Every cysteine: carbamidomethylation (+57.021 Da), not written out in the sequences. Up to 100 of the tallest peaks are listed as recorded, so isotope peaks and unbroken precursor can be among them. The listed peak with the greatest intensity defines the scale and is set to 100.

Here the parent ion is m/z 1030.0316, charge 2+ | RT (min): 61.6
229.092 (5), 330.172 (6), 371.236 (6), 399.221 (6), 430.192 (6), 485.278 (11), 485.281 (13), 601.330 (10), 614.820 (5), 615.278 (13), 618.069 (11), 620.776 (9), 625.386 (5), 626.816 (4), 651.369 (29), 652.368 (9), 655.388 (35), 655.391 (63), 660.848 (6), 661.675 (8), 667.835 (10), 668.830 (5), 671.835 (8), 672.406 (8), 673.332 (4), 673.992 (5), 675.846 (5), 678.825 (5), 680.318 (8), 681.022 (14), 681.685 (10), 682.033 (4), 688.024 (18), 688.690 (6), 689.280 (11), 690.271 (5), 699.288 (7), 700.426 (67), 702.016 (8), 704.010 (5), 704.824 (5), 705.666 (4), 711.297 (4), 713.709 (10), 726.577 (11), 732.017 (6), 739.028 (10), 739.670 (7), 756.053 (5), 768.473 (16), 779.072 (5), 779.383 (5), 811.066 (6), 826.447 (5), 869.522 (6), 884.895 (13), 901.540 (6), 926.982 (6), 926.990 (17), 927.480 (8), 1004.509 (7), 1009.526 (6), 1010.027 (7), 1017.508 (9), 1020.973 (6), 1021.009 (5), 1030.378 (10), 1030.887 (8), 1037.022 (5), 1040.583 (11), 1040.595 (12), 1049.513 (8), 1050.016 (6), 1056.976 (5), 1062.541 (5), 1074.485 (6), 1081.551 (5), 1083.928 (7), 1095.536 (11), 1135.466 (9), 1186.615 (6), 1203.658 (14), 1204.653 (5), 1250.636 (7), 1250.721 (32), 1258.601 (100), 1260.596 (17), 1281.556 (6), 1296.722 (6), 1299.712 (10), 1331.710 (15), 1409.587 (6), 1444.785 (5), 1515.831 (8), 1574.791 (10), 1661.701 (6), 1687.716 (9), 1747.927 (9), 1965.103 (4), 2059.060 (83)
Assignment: NNSDLALQYGNTLGINPVR (secure)
Chemical formula: C88H143N27O30 | Share of listed intensity explained: 23% | Bond coverage: 11 of 18 | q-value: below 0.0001 | Source protein: 2-aminoadipate transaminase (CSP5_0530, A0A1N5TC93) | Neutral mass: 2058.049 Da
Fragment annotation: 371.236 y3+ | 485.281 y4+ | 655.388 y6+ | 768.473 y7+ | 869.522 y8+ | 1040.583 y10+ | 1203.658 y11+ | 1331.710 y12+ | 1444.785 y13+ | 1515.831 y14+ | 229.092 b2+ | 615.278 b6+ | 1574.791 b15+ | 1186.615 y11-NH3+ | 1021.009 precursor-H2O++ | 2059.060 precursor+ | 1204.653 y11+ 13C

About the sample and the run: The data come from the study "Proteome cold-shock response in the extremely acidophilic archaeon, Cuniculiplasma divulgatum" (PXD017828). Organism(s): Cuniculiplasma divulgatum. Sample conditions: strain: S5 (JCM 30642T); material: cells; medium: modified DSMZ medium 88. Enzyme used for proteolysis: trypsin.